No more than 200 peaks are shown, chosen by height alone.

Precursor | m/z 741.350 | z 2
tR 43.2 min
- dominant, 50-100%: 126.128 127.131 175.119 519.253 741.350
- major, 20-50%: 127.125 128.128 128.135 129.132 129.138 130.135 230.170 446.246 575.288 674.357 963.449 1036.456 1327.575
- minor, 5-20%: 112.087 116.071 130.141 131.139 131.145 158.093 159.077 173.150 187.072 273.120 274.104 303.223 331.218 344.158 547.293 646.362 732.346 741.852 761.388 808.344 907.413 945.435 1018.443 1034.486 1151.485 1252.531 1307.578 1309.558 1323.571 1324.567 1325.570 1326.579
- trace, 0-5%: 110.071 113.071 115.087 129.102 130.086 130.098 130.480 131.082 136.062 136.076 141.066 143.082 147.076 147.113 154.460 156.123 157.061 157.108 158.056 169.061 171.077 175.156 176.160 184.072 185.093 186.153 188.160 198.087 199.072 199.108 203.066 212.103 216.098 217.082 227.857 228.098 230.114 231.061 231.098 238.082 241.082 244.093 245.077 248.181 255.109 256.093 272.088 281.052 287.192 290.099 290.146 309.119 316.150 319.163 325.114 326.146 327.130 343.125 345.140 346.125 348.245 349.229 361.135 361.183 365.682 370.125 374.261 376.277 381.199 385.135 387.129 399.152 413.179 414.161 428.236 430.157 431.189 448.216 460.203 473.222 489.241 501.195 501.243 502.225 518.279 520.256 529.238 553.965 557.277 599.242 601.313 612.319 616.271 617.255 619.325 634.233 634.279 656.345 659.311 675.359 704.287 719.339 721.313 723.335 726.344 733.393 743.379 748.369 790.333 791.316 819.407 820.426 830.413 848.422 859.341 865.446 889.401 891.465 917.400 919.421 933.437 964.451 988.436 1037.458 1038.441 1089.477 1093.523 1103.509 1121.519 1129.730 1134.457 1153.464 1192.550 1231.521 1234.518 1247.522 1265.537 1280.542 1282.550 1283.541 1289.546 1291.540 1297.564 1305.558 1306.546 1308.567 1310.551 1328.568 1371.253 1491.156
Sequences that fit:
1. [TMT6plex]-TDEVSSDASADR: very high
Elemental formula: C55[13C]4H97N16[15N]O27
Calculated mass: 1480.6844 Da
Matched intensity: 79%
Peak assignments:
112.087 → immonium R-NH3
126.128 → reporter
127.125 → reporter
127.131 → reporter
128.128 → reporter
128.135 → reporter
129.132 → reporter
129.138 → reporter
130.135 → reporter
130.141 → reporter
131.082 → internal AS-CO
131.139 → reporter
131.145 → reporter
141.066 → internal AS-H2O
157.108 → y1-H2O
158.093 → y1-NH3
159.077 → internal AS
175.119 → y1
187.072 → internal DA
203.066 → internal SD
212.103 → internal ASA-H2O
217.082 → internal DE-CO
230.114 → internal ASA
230.170 → intact tag
245.077 → internal DE
256.093 → internal SDA-H2O
272.088 → internal SSD-H2O
273.120 → y2-NH3
274.104 → internal SDA
290.099 → internal SSD
290.146 → y2
303.223 → a1
316.150 → internal EVS
331.218 → b1
344.158 → y3-NH3
345.140 → internal DASA
361.135 → internal SSDA
361.183 → y3
428.236 → b2-H2O
431.189 → y4-NH3
446.246 → b2
448.216 → y4
501.243 → y5-H2O
502.225 → y5-NH3
519.253 → y5
520.256 → y5 13C
547.293 → a3
557.277 → b3-H2O
575.288 → b3
616.271 → y6-H2O
617.255 → y6-NH3
634.279 → y6
646.362 → a4
656.345 → b4-H2O
674.357 → b4
675.359 → b4 13C
704.287 → y7-NH3
721.313 → y7
732.346 → precursor-H2O^2+
733.393 → a5
741.350 → precursor^2+
741.852 → precursor^2+ 13C
743.379 → b5-H2O
761.388 → b5
790.333 → y8-H2O
791.316 → y8-NH3
808.344 → y8
820.426 → a6
830.413 → b6-H2O
848.422 → b6
889.401 → y9-H2O
907.413 → y9
945.435 → b7-H2O
963.449 → b7
964.451 → b7 13C
1018.443 → y10-H2O
1034.486 → b8
1036.456 → y10
1037.458 → y10 13C
1093.523 → a9
1103.509 → b9-H2O
1121.519 → b9
1134.457 → y11-NH3
1151.485 → y11
1192.550 → b10
1307.578 → b11

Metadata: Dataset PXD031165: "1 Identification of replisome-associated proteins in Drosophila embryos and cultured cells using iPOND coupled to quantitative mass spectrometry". The sample was obtained from Drosophila melanogaster. Recorded for this sample: extract: iPOND streptavidin pull-down of EdU-labelled nascent chromatin; multiplexed conditions: EdU pulse and thymidine chase replicates. Enzymatic digestion was performed using trypsin. The experiment used HCD for fragmentation.